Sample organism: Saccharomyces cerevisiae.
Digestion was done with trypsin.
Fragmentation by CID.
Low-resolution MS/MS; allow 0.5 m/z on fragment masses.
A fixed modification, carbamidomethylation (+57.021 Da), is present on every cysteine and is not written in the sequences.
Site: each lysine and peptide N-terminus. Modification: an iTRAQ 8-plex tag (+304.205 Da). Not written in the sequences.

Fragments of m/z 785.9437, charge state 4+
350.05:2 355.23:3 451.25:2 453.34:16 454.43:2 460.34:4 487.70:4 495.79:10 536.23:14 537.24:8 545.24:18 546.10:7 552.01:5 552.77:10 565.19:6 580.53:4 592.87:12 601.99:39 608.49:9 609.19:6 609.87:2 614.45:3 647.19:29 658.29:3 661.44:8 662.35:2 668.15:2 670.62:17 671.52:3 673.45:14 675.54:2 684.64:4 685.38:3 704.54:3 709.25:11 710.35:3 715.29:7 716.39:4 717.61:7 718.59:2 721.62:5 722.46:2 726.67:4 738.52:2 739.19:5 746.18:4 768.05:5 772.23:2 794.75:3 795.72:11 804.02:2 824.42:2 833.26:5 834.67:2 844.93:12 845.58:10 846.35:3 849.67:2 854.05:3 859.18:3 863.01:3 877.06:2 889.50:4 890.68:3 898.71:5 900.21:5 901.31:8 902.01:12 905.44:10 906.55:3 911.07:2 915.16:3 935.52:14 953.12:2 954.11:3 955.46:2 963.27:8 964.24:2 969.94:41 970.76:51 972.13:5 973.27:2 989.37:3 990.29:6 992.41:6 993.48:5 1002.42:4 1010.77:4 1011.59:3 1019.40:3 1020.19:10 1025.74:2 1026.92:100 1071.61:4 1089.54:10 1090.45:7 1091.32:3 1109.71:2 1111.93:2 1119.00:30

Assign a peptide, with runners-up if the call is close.
FLPAADALLEMIVLHLPSPVTAQAYR
Estimated probability: 0.99

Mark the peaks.
453.34 = y(8)++; 495.79 = b(7)++; 545.24 = y(10)++; 601.99 = y(11)++; 608.49 = y(5)+; 670.62 = y(12)++; 673.45 = b(10)++; 709.25 = y(6)+; 710.35 = y(6)+ iso1; 844.93 = b(13)++; 902.01 = b(14)++; 905.44 = y(8)+; 906.55 = y(8)+ iso1; 969.94 = b(15)++; 992.41 = y(9)+; 1026.92 = b(16)++; 1089.54 = y(10)+; 1090.45 = y(10)+ iso1; 1119.00 = b(18)++

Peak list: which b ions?
b7, b10, b13, b14, b15, b16 and b18.

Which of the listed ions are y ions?
y5, y6, y8, y9, y10, y11 and y12.